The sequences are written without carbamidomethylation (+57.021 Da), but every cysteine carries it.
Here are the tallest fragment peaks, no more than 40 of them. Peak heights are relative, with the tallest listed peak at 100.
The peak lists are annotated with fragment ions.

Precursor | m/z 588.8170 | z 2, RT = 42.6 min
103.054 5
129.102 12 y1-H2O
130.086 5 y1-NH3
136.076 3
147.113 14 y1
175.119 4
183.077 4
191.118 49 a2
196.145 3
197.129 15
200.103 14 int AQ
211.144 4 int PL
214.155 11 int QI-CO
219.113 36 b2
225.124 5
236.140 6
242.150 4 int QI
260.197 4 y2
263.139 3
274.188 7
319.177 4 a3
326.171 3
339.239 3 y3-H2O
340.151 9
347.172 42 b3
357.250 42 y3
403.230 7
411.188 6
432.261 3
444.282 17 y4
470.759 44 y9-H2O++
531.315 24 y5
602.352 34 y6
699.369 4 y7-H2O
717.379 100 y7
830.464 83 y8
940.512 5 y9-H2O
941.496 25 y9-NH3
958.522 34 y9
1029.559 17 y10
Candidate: FAQIDASSPLK [almost certain]
Modifications: none
Molecular formula: C53H85N13O17
Error: +0.7 ppm
Explained intensity: 89%
Bonds covered: 10 of 10
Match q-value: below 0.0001
Protein match: Tetratricopeptide repeat-like domain-containing protein (SMUL_0760, A0AA86AKB2)
Location: 170-180
Observed mass: 1175.619 Da
Order not shown by the fragments: none

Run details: The study's record names Sulfurospirillum multivorans and Sulfurospirillum cavolei NBRC 109482. Sample conditions: material: cells; extract: crude extract, short SDS gel cleanup. The peptides result from digestion with trypsin. Which instrument and fragmentation? Orbitrap Fusion and HCD.